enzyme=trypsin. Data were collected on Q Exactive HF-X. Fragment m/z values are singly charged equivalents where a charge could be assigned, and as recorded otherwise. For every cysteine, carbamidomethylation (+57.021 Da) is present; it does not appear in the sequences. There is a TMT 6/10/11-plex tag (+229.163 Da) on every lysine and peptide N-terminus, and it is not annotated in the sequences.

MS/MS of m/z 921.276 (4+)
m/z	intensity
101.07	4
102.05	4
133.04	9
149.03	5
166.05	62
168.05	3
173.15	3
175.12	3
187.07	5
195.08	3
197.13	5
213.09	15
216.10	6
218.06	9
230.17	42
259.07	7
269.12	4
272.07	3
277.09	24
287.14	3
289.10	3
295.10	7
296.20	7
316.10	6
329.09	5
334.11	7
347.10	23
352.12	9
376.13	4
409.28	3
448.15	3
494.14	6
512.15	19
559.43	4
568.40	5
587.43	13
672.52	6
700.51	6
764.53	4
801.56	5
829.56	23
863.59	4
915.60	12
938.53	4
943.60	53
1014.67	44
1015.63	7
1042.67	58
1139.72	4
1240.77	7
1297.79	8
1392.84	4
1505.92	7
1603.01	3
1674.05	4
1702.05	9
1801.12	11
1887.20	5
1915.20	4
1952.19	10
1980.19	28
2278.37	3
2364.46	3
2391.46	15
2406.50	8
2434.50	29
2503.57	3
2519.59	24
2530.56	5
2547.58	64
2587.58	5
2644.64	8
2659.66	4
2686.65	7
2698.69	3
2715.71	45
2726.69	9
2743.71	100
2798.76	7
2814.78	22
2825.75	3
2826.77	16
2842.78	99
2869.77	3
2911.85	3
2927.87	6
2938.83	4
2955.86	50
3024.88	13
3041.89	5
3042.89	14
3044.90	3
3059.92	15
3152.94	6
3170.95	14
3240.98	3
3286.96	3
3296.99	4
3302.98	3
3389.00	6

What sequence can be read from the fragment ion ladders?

Charge 4+ and m/z 921.276 put the neutral mass of the precursor at 3681.075 Da.

y ions, from the C-terminus, starting at water plus a proton (19.018):
y1 166.05: +147.03 = M(+15.99)
y2 295.10: +129.05 = E
y3 352.12: +57.02 = G
y4 512.15: +160.03 = C(+57.02)
Remainder from the last y ion to MH+: 3169.93 = a gap of unknown composition

Reading from the N-terminal end, the b series starts at a proton (1.007):
b1 587.43: +586.42 = K(+229.16) with the terminal +229.16
b2 700.51: +113.08 = L/I
b3 829.56: +129.05 = E
b4 943.60: +114.04 = N
b5 1042.67: +99.07 = V
b6 1139.72: +97.05 = P
b7 1240.77: +101.05 = T
b8 1297.79: +57.02 = G
b? 1980.19: +682.40 = a gap of unknown composition
b? 2434.50: +454.31 = a gap that may be K(+229.16) + P (this step gives no order)
b? 2547.58: +113.08 = L/I
b? 2644.64: +97.06 = P
b? 2743.71: +99.07 = V
b? 2842.78: +99.07 = V
b? 2955.86: +113.08 = L/I
b? 3042.89: +87.03 = S
b? 3170.95: +128.06 = Q

Putting the steps together: KLENVPTG[682.40 Da][454.31 Da]LPVVLSQCGEM(+15.99). This is not a full sequence. Mass does not tell L from I, so L stands for either.

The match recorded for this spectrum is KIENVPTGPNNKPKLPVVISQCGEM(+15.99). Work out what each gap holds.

PNNK(+229.16) accounts for the 682.40 gap (calc. 682.397).
PK(+229.16) accounts for the 454.31 gap (calc. 454.311).
Peptide mass: 3681.077 Da (calculated).

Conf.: confident
What each peak is:
* 2743.71 = b17
* 2842.78 = b18
* 2547.58 = b15
* 166.05 = y1
* 1042.67 = b5
* 943.60 = b4
* 2955.86 = b19
* 2715.71 = a17
* 1014.67 = a5
* 230.17 = tag ion
* 2434.50 = b14
* 1980.19 = b12
* 2519.59 = a15
* 277.09 = y2-H2O
* 347.10 = int(CGE)
* 829.56 = b3
* 2814.78 = a18
* 512.15 = y4
* 3170.95 = b21
* 3042.89 = b20
* 587.43 = b1
* 3024.88 = b20-H2O
* 915.60 = a4
* 1952.19 = a12
* 218.06 = int(CG)
* 133.04 = imm(C(cam))
* 352.12 = y3
* 2726.69 = b17-NH3
* 2644.64 = b16
* 1297.79 = b8
* 2406.50 = a14
* 334.11 = y3-H2O
* 1240.77 = b7
* 296.20 = int(PVV)
* 295.10 = y2
* 216.10 = int(SQ)
* 672.52 = a2
* 2927.87 = a19
* 700.51 = b2
* 494.14 = y4-H2O
* 3152.94 = b21-H2O
* 2530.56 = b15-NH3
* 187.07 = int(GE)
* 801.56 = a3
* 329.09 = int(CGE-H2O)
* 197.13 = int(VP)
* 568.40 = int(PKL)
* 376.13 = int(SQC)
* 764.53 = int(PKLPV)
* 102.05 = imm(E)
* 101.07 = imm(Q)
* 269.12 = int(GPN)
* 1139.72 = b6
* 2938.83 = b19-NH3
* 863.59 = int(PKLPVV)
* 559.43 = a1
* 2825.75 = b18-NH3
* 448.15 = y4-CH4SO
* 289.10 = int(QC)
* 409.28 = int(LPVV)